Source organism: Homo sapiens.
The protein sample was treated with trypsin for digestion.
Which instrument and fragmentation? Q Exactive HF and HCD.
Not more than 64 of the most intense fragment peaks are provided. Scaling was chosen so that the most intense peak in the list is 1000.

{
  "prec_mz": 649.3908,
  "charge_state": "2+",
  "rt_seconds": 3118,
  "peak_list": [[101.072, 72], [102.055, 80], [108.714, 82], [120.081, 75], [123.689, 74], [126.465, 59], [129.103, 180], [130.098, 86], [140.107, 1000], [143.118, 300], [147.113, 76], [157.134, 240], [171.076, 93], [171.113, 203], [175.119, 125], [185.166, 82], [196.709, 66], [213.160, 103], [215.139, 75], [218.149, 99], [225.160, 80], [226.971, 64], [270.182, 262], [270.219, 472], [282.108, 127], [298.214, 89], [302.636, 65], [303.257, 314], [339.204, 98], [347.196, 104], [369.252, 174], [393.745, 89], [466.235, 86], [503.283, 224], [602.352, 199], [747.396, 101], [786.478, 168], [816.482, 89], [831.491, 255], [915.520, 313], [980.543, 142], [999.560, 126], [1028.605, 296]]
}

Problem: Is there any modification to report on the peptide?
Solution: Yep: propionylation on K6.

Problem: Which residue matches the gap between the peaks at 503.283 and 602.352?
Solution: Taking the difference yields 99.069, in agreement with valine (V), residue mass 99.068.

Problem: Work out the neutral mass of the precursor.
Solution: A neutral mass of 1296.767 Da follows from (m/z − 1.00728) × 2.

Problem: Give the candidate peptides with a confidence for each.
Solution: GIVLEK[Propionyl]VGVEAK
Confidence: 0.90
Could also be: n/a

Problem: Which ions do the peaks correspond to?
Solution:
- 102.06: immonium E
- 129.10: y1-H2O
- 143.12: a2
- 147.11: y1
- 171.11: b2
- 218.15: y2
- 270.18: b3
- 347.20: y3
- 393.75: y7++
- 503.28: y5
- 602.35: y6
- 786.48: y7
- 915.52: y8
- 1028.61: y9

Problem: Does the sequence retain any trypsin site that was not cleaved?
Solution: No missed cleavages.